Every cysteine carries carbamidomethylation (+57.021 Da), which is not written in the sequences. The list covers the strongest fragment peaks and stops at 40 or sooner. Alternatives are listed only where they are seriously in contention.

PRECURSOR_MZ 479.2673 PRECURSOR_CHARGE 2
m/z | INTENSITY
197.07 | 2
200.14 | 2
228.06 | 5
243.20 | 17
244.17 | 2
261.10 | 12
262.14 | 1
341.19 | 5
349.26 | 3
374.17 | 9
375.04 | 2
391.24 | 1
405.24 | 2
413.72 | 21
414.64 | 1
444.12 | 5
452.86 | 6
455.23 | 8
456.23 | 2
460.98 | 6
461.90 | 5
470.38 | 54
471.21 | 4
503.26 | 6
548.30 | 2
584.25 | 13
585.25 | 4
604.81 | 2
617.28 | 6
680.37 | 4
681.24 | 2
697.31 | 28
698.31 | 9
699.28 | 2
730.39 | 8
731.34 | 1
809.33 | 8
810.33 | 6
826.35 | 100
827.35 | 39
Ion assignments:
y(2) 261.10
y(3) 374.17
y(4) 503.26
y(5) 617.28
y(6) 730.39
b(2) 228.06
b(3) 341.19
b(4) 455.23
b(5) 584.25
b(6) 697.31
b(7) 826.35
b(6)-NH3 680.37
b(7)-NH3 809.33
a(2) 200.14
precursor-H2O++ 470.38
y(3) M+1 375.04
b(4) M+1 456.23
b(5) M+1 585.25
b(6) M+1 698.31
y(6) M+1 731.34
b(7) M+1 827.35
Sequence: NILNELEL
Conf.: 99%
Next best: none close
PTMs: none
Precursor error: +2.3 ppm
Intensity explained: 78%
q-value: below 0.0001

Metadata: This one is from Eubacterium limosum. Experimental condition: strain: ATCC 8486; genome: CP019962.1; material: cells; treatment: gamma-butyrobetaine as growth substrate; dose: 50 mM; medium: defined anaerobic low salt medium. Enzymatic digestion was performed using trypsin. These spectra were measured on Orbitrap Fusion. Fragment tolerance: 0.5 m/z.